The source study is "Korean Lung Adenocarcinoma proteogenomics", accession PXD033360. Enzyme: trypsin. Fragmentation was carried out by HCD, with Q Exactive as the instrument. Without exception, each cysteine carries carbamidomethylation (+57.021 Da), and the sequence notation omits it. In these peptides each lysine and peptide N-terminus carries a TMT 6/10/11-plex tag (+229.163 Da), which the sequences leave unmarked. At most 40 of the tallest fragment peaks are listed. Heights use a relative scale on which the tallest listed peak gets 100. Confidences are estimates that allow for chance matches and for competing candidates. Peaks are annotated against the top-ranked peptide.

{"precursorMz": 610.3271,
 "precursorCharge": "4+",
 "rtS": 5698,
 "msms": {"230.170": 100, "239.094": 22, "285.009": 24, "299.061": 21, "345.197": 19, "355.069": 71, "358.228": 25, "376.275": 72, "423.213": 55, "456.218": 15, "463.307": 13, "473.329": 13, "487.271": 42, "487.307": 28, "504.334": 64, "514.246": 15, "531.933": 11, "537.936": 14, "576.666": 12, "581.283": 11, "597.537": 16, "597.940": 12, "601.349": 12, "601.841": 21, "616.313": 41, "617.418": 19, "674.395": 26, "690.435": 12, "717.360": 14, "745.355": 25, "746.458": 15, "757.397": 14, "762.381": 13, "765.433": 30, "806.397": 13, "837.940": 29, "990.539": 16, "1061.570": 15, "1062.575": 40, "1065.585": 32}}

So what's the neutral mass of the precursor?
In daltons, 2437.279, from (m/z − 1.00728) × 4.

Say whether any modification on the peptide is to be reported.
Yes (oxidation on M5).

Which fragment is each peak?
mz,ion
376.275,y1+
504.334,y2+
617.418,y3+
746.458,y4+
990.539,y6+
674.395,y7++
358.228,b1+
487.271,b2+
616.313,b3+
745.355,b4+
487.307,y2-NH3+
765.433,y9-NH3++
717.360,a4+
230.170,cleaved tag

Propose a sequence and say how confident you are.
QEEEM[Oxidation]QAKEDELQK
P(correct): 90%

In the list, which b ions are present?
b1, b2, b3 and b4.

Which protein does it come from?
Myosin-11 (MYH11, P35749), residues 850 to 863.

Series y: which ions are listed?
y1, y2, y3, y4, y6 and y7.